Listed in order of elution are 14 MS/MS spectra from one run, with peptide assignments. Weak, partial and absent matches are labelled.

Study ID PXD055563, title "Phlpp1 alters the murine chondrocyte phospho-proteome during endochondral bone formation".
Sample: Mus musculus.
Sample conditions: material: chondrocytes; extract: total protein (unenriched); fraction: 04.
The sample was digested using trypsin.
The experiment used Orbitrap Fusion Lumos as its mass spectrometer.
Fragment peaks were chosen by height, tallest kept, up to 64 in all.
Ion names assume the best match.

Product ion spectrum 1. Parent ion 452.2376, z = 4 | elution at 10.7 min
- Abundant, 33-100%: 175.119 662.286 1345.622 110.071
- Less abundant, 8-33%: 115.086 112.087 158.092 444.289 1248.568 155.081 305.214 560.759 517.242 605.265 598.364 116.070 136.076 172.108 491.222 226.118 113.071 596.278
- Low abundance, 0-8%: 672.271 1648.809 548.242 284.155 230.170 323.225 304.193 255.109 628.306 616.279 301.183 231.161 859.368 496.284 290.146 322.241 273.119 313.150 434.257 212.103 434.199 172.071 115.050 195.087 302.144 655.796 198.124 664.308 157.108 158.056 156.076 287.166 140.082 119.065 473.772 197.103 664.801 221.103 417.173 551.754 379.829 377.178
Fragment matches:
mz,ion
175.12,y1 +R
290.15,y2 +D
377.18,y3 +S
434.20,y4 +G
491.22,y5 +G
548.24,y6 +G
605.27,y7 +G
662.29,y8 +G
517.24,y12 2+
560.76,y13 2+ +S
596.28,y14 2+ +A
1248.57,y15 +G
1345.62,y16 +P
231.16,b1 2+ +(tmtpro)-R
157.11,y1-H2O
158.09,y1-NH3
273.12,y2-NH3
417.17,y4-NH3
551.75,y13-H2O 2+
616.28,y15-NH3 2+
664.31,y16-H2O 2+
664.80,y16-NH3 2+
598.36,b3-NH3
115.05,int(GG)
155.08,int(PG)
172.07,int(GGG)
226.12,int(PGA)
313.15,int(PGAS)
112.09,immonium R-NH3
305.21,intact tag
Candidate sequences:
1) (tmtpro)-RPGASSGGR(me)GGGGGSDR (prob. 0.85)
Chemical formula: C64[13C]7H121N27[15N]2O26
Explained intensity: 62%

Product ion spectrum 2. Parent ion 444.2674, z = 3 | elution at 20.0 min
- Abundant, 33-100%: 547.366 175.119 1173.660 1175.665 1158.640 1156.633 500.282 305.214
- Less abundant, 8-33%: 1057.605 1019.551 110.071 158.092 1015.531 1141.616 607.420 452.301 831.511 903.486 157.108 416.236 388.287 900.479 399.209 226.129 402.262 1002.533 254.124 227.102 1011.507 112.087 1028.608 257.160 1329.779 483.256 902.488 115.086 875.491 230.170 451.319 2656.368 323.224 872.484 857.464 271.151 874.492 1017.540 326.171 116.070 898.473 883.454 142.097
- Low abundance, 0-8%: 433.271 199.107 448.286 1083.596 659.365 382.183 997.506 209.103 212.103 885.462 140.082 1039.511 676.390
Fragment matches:
mz,ion
175.12,y1 +R
500.28,y4 +PEV
271.15,b2 +RN
399.21,b3 +Q
831.51,b4 +K(tmtpro)
1057.61,b6 +PE
157.11,y1-H2O
158.09,y1-NH3
257.16,y2-NH3
483.26,y4-NH3
254.12,b2-NH3
382.18,b3-NH3
326.17,int(PEV)
112.09,immonium R-NH3
305.21,intact tag
Candidate sequences:
1) RNQK(tmtpro)PEVR (prob. 0.99)
Chemical formula: C50[13C]7H100N18[15N]2O16
Explained intensity: 28%

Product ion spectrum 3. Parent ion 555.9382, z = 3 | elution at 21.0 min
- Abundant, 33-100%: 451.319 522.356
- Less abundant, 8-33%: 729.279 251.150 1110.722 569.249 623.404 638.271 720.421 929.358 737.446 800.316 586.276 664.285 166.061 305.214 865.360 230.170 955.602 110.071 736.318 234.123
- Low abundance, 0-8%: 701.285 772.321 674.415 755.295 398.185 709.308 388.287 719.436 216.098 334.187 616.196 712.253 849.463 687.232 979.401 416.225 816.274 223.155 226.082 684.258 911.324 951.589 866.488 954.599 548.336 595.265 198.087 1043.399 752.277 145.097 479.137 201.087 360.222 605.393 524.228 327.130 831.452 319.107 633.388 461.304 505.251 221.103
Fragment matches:
mz,ion
451.32,y1 +K(tmtpro)
522.36,y2 +A
623.40,y3 +T
737.45,y4 +N
866.49,y5 +E
251.15,b2 +IH
398.19,b3 +M(ox)
569.25,b5 +GN
729.28,b6 +C(cam)
800.32,b7 +A
929.36,b8 +E
1043.40,b9 +N
605.39,y3-H2O
719.44,y4-H2O
720.42,y4-NH3
360.22,y4-H2O 2+
849.46,y5-NH3
334.19,b3-CH4SO
505.25,b5-CH4SO
712.25,b6-NH3
736.32,b7-CH4SO
865.36,b8-CH4SO
979.40,b9-CH4SO
223.16,a2
701.29,a6
772.32,a7
198.09,int(NT-H2O)
201.09,int(AE)
216.10,int(NT)
319.11,int(M(ox)GN)
479.14,int(M(ox)GNC(cam))
110.07,immonium H
305.21,intact tag
Candidate sequences:
1) IHM(ox)GNC(cam)AENTAK(tmtpro) (prob. 0.99)
Chemical formula: C61[13C]7H113N19[15N]2O23S2
Explained intensity: 69%

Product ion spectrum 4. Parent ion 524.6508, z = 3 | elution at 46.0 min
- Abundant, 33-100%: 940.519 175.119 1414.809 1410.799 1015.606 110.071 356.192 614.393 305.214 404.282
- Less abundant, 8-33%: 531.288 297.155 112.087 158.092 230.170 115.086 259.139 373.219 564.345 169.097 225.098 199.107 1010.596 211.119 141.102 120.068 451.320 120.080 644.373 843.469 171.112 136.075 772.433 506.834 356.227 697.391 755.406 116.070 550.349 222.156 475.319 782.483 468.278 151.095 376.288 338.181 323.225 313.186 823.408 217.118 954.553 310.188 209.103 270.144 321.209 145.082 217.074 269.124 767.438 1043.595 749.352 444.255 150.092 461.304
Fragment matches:
mz,ion
175.12,y1 +R
373.22,y3 +PT
444.26,y4 +A
531.29,y5 +S
644.37,y6 +L
772.43,y7 +Q
843.47,y8 +A
940.52,y9 +P
404.28,b1 +(tmtpro)-V
475.32,b2 +A
564.35,b8 2+
158.09,y1-NH3
259.14,y2-NH3
356.19,y3-NH3
755.41,y7-NH3
614.39,b3-NH3
356.23,b4-NH3 2+
782.48,b5-NH3
376.29,a1
270.14,int(APT)
297.16,int(PAQ)
313.19,int(AQL)
112.09,immonium R-NH3
305.21,intact tag
Candidate sequences:
1) (tmtpro)-VARPAQLSAPTR selected as M+1 (prob. 0.99)
Chemical formula: C62[13C]7H120N20[15N]2O19
Explained intensity: 48%

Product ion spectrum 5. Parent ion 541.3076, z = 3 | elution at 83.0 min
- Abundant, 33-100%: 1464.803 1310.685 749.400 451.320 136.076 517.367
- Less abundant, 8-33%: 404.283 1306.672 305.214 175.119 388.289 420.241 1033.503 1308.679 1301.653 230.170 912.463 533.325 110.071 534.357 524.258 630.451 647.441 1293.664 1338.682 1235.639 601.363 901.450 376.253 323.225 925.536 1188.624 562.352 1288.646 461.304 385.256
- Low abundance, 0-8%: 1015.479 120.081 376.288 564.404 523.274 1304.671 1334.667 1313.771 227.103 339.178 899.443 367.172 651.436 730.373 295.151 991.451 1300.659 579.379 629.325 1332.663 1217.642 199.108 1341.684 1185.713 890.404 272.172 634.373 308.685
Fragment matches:
mz,ion
175.12,y1 +R
272.17,y2 +P
385.26,y3 +L
629.33,y5 +ED
730.37,y6 +T
890.40,y7 +C(cam)
991.45,y8 +T
404.28,b1 +(tmtpro)-V
517.37,b2 +I
630.45,b3 +I
376.29,a1
305.21,intact tag
Candidate sequences:
1) (tmtpro)-VIITC(cam)TEDLPR selected as M+1 (prob. 0.90)
Chemical formula: C64[13C]7H122N16[15N]2O22S
Explained intensity: 18%

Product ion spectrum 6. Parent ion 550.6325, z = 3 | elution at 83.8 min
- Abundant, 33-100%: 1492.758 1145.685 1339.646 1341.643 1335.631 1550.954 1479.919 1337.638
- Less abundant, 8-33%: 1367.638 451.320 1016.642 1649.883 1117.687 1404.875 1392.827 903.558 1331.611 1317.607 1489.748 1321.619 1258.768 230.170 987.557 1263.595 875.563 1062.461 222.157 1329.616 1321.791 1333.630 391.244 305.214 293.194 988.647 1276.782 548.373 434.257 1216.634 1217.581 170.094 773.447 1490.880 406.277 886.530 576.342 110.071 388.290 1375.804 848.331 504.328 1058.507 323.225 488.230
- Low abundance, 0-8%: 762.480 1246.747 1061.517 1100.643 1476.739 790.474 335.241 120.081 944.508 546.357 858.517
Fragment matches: -
Candidate sequences: unidentified

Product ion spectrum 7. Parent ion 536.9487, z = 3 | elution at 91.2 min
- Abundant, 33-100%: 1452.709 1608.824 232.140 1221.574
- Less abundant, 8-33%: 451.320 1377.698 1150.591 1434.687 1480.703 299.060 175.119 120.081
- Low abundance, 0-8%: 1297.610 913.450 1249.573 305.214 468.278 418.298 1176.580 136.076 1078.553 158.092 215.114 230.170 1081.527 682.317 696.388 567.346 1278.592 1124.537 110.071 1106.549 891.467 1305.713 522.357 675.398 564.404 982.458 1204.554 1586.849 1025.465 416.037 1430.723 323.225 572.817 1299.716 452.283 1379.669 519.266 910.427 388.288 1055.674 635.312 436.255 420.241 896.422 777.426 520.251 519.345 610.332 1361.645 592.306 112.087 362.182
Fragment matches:
mz,ion
175.12,y1 +R
232.14,y2 +G
777.43,y7
891.47,y8 +N
468.28,b1 +(tmtpro)-Y
567.35,b2 +V
1377.70,b9
158.09,y1-NH3
215.11,y2-NH3
1025.47,y9-NH3
1124.54,y10-NH3
1608.82,prec
112.09,immonium R-NH3
120.08,immonium F
136.08,immonium Y
305.21,intact tag
Candidate sequences:
1) (tmtpro)-YVENFGLIDGR plus a sodium ion in place of a proton (+21.982 Da), site not determined (prob. 0.90)

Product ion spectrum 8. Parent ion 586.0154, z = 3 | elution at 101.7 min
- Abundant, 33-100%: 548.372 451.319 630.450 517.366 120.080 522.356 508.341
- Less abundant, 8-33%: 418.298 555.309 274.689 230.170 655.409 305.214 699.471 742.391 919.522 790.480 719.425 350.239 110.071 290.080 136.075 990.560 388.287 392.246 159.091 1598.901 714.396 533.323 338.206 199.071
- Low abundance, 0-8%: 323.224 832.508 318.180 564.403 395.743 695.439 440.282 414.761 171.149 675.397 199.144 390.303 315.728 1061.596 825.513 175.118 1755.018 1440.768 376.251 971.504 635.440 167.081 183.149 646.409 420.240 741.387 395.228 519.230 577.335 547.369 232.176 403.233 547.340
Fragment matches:
mz,ion
451.32,y1 +K(tmtpro)
548.37,y2 +P
274.69,y2 2+
695.44,y3 +F
418.30,b1 +(tmtpro)-L
517.37,b2 +V
630.45,b3 +L
790.48,b4 +C(cam)
919.52,b5 +E
990.56,b6 +A
1061.60,b7 +A
390.30,a1
290.08,int(C(cam)E)
120.08,immonium F
305.21,intact tag
Candidate sequences:
1) (tmtpro)-LVLC(cam)EAAFPK(tmtpro) (prob. 0.99)
Chemical formula: C69[13C]14H136N14[15N]4O20S
Explained intensity: 51%

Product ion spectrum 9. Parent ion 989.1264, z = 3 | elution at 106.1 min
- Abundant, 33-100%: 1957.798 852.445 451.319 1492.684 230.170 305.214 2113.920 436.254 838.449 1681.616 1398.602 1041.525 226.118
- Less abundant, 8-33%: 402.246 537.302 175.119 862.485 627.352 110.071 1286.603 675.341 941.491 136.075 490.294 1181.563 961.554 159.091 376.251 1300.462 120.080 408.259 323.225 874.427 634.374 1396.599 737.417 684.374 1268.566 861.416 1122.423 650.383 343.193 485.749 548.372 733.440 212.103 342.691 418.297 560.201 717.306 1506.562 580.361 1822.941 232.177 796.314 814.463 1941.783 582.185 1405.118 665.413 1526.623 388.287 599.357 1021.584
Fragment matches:
mz,ion
451.32,y1 +K(tmtpro)
580.36,y2 +E
814.46,y4 +AY
1181.56,y7 +SEE(na)
2113.92,y15
436.25,b1 +(tmtpro)-M
537.30,b2 +T
650.38,b3 +L
737.42,b4 +S
852.45,b5 +D
408.26,a1
560.20,int(PSEMD)
136.08,immonium Y
305.21,intact tag
Candidate sequences:
1) (tmtpro)-MTLSDPSEMDELMSEEAYEK(tmtpro) with a sodium ion in place of a proton (+21.982 Da) (unlocalised) (prob. 0.40)

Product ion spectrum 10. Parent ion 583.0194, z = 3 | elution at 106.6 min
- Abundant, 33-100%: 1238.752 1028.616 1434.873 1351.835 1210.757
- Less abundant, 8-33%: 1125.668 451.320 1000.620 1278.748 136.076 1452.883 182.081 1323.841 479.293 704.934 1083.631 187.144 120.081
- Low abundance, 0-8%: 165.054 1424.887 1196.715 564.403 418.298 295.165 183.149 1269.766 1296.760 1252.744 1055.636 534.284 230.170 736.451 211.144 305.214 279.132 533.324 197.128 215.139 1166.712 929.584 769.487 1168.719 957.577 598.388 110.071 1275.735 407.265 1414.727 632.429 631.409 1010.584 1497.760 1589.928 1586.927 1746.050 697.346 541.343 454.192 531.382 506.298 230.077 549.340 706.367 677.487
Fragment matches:
mz,ion
182.08,y1 +Y
295.17,y2 +L
957.58,b6
479.29,b6 2+
1028.62,b7 +A
1125.67,b8 +P
1238.75,b9 +L
1351.84,b10 +L
1452.88,b11 +T
506.30,b7-NH3 2+
1434.87,b11-H2O
929.58,a6
1000.62,a7
1210.76,a9
1323.84,a10
1424.89,a11
183.15,int(PL-CO)
187.14,int(LT-CO)
197.13,int(LT-H2O)
211.14,int(PL)
215.14,int(LT)
136.08,immonium Y
305.21,intact tag
Candidate sequences:
1) (tmtpro)-TRPGLQAPLLTLY (prob. 0.99)
Chemical formula: C75[13C]7H136N18[15N]2O21
Explained intensity: 71%

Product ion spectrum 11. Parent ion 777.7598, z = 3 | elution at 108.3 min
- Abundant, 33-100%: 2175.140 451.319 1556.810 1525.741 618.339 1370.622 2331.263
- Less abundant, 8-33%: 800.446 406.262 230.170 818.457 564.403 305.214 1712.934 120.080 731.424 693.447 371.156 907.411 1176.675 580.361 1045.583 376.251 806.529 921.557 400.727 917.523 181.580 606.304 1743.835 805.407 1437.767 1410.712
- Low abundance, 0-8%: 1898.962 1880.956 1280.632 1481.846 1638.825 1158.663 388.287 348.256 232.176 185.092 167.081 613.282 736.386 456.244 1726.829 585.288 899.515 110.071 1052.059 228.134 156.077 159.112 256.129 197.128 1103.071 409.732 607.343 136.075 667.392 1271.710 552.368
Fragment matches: -
Candidate sequences: unassigned

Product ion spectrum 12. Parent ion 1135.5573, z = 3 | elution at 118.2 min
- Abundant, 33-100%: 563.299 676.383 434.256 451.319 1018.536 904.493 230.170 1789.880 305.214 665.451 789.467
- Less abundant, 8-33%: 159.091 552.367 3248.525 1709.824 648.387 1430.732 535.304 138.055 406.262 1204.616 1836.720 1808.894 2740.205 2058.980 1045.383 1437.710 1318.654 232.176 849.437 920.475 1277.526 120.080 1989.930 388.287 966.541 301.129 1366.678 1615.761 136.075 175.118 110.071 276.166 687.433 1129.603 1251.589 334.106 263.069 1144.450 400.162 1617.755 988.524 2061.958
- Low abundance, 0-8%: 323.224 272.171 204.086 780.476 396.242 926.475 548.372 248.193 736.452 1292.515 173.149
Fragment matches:
mz,ion
451.32,y1 +K(tmtpro)
552.37,y2 +T
665.45,y3 +L
780.48,y4 +D
988.52,y6 +GE(na)
1366.68,y9 +TNY
1437.71,y10 +A
1709.82,y13 +GSQ
1808.89,y14 +V
434.26,b1 +(tmtpro)-E
563.30,b2 +E
676.38,b3 +I
789.47,b4 +L
904.49,b5 +D
1018.54,b6 +N
1204.62,b7 +W
1318.65,b8 +N
2740.21,b21
406.26,a1
535.30,a2
648.39,a3
301.13,int(NW)
120.08,immonium F
136.08,immonium Y
159.09,immonium W
305.21,intact tag
Candidate sequences:
1) (tmtpro)-EEILDNWNMFVGSQATNYGEDLTK(tmtpro), carrying a sodium ion in place of a proton (+21.982 Da) at an undetermined site (prob. 0.90)

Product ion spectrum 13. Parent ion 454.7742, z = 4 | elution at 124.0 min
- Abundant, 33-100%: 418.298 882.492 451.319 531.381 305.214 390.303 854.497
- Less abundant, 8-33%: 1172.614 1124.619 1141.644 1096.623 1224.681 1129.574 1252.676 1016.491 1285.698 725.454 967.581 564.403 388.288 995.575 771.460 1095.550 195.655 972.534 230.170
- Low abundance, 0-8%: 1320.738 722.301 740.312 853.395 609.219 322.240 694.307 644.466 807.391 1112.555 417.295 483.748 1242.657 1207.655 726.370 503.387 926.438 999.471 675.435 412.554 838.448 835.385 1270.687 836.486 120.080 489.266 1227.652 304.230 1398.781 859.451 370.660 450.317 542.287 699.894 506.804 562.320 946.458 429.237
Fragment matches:
mz,ion
451.32,y1 +K(tmtpro)
564.40,y2 +L
859.45,y4 +E(ca)Q
972.53,y5 +L
1172.61,y7 +AE
1285.70,y8 +L
1398.78,y9 +L
699.89,y9 2+
418.30,b1 +(tmtpro)-I
531.38,b2 +L
644.47,b3 +L
1124.62,b7
1252.68,b8 +Q
675.44,y3-NH3
542.29,y6-H2O 2+
390.30,a1
503.39,a2
1096.62,a7
1224.68,a8
305.21,intact tag
Candidate sequences:
1) (tmtpro)-ILLAELEQLK(tmtpro) with a calcium ion in place of two protons (+37.947 Da); the site is not settled (prob. 0.90)

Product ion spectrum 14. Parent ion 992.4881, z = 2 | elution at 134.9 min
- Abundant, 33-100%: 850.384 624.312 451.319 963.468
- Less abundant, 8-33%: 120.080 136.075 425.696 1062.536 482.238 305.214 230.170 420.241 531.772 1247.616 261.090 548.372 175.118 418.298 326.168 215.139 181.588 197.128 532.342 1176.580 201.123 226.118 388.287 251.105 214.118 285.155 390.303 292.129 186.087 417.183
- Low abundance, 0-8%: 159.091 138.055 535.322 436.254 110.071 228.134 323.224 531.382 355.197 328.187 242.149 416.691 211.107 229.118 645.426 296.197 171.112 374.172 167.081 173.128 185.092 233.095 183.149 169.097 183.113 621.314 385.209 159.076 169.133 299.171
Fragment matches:
mz,ion
251.11,y2 +TM
420.24,b1 +(tmtpro)-N(deam)
621.31,b3 +NS
850.38,b5 +ND
963.47,b6 +I
1062.54,b7 +V
1176.58,b8 +N
1247.62,b9 +A
233.10,y2-H2O
285.16,int(VNA)
299.17,int(NAI)
328.19,int(DIV)
374.17,int(IME)
305.21,intact tag
Candidate sequences:
1) (tmtpro)-N(deam)NSNDIVNAIMELTM (prob. 0.95)
Chemical formula: C76[13C]7H139N19[15N]2O30S2
Explained intensity: 31%